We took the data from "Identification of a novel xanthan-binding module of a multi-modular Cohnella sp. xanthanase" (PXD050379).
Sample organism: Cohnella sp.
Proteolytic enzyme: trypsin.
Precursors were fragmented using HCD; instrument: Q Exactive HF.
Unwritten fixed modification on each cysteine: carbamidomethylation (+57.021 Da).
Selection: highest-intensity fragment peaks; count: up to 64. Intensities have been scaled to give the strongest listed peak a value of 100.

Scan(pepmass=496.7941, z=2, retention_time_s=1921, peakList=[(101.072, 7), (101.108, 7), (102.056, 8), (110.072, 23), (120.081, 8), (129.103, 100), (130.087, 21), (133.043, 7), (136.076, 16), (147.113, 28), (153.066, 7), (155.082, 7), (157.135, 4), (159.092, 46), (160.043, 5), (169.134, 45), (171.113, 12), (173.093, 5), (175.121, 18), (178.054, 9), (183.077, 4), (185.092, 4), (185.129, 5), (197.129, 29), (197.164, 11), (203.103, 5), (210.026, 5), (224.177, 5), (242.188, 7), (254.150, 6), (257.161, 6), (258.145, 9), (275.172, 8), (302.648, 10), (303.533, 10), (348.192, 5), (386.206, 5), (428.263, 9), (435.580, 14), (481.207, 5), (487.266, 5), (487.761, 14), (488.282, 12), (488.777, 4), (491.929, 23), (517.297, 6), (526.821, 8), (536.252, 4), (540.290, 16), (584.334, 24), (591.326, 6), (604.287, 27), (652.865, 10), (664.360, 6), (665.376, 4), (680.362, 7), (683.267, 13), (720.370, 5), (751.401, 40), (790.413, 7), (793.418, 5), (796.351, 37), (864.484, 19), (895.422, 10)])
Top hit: KIAYLEQK (prob. 99%)
Molecular formula: C46H77N11O13; Monoisotopic mass: 991.5702 Da; Precursor error: +3.4 ppm; Intensity explained: 37%; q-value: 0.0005; Source protein: ATP-binding cassette domain-containing protein (KB449_12060, A0ABT6TFU9); Measured neutral mass: 991.574 Da
Fragment ions:
| m/z | ion |
|---|---|
| 147.113 | y1 |
| 275.172 | y2 |
| 517.297 | y4 |
| 680.362 | y5 |
| 751.401 | y6 |
| 864.484 | y7 |
| 242.188 | b2 |
| 129.103 | y1-H2O |
| 130.087 | y1-NH3 |
| 257.161 | y2-H2O |
| 258.145 | y2-NH3 |
| 386.206 | y3-H2O |
| 224.177 | b2-H2O |
| 101.108 | a1 |
| 488.282 | parent-NH3++ |
| 348.192 | int IAY |
| 101.072 | imm Q |
| 102.056 | imm E |
| 136.076 | imm Y |